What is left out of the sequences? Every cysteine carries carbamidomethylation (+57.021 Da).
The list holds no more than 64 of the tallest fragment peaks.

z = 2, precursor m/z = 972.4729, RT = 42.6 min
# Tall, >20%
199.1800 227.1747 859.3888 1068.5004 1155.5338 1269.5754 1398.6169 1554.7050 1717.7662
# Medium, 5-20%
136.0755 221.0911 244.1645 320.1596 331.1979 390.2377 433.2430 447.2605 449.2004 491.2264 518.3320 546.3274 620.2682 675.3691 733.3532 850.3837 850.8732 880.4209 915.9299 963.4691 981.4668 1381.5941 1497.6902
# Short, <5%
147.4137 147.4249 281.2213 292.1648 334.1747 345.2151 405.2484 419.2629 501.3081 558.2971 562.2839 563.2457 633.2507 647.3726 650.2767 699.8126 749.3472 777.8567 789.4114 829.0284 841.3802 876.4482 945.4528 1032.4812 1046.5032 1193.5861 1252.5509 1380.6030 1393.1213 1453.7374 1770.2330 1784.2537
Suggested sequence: IIYGVENSSTFLECSPK 99%
PTMs: only the fixed ones
Monoisotopic mass: 1942.9346 Da
Explained intensity: 93%
Measured neutral mass: 1942.931 Da
Stretches of unproven order: P16-K17
Assignments: y2+ = 244.1645 | y3+ = 331.1979 | y4+ = 491.2264 | y5+ = 620.2682 | y6+ = 733.3532 | y7+ = 880.4209 | y8+ = 981.4668 | y9+ = 1068.5004 | y10+ = 1155.5338 | y11+ = 1269.5754 | y12+ = 1398.6169 | y12++ = 699.8126 | y13+ = 1497.6902 | y13++ = 749.3472 | y14+ = 1554.7050 | y14++ = 777.8567 | y15+ = 1717.7662 | y15++ = 859.3888 | y16++ = 915.9299 | b2+ = 227.1747 | b3+ = 390.2377 | b4+ = 447.2605 | b5+ = 546.3274 | b6+ = 675.3691 | b7+ = 789.4114 | b8+ = 876.4482 | b9+ = 963.4691 | y11-NH3+ = 1252.5509 | y12-H2O+ = 1380.6030 | y12-NH3+ = 1381.5941 | y15-H2O++ = 850.3837 | y15-NH3++ = 850.8732 | b10-H2O+ = 1046.5032 | b11-H2O+ = 1193.5861 | a2+ = 199.1800 | a4+ = 419.2629 | a5+ = 518.3320 | a6+ = 647.3726 | YG internal = 221.0911 | YGV internal = 320.1596 | IYG internal = 334.1747 | IYGV internal = 433.2430 | YGVE internal = 449.2004 | immonium Y = 136.0755

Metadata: The sample: run type: standard. The fragmentation method was HCD. Material: synthetic peptides.